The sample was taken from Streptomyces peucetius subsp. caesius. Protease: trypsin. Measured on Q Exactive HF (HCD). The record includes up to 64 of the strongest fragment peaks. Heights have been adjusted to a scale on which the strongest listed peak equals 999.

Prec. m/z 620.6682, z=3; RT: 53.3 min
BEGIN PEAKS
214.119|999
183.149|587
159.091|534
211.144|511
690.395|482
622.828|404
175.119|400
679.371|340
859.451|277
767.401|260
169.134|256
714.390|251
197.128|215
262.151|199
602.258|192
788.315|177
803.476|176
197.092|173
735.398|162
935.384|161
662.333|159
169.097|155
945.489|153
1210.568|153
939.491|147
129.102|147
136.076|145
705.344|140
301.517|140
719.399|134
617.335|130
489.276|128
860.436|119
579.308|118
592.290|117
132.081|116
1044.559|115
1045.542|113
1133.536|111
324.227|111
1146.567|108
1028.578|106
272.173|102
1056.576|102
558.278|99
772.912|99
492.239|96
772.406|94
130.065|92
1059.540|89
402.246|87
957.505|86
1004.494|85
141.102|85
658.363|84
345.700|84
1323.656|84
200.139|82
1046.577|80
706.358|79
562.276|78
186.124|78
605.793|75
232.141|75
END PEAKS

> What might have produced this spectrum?
VNIPLLSAAM[Oxidation]DKVTESR - 0.99

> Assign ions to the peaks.
y1 175.119 | a2 186.124 | b2-NH3 197.092 | b2 214.119 | y2 262.151 | int(IPL) 324.227 | y4 492.239 | y10++ 562.276 | y11++ 605.793 | y12++ 662.333 | y6 719.399 | b14++ 735.398 | y14++ 767.401 | y10-CH4SO 1059.540 | y11 1210.568 | y12 1323.656
Further peaks fit a co-eluting peptide: RTATVAGGVGSVLPVFTAR, 3+, precursor 620.36. Ions: y6 690.395 | b8 714.390 | y7 803.476 | b11 957.505 | b12 1056.576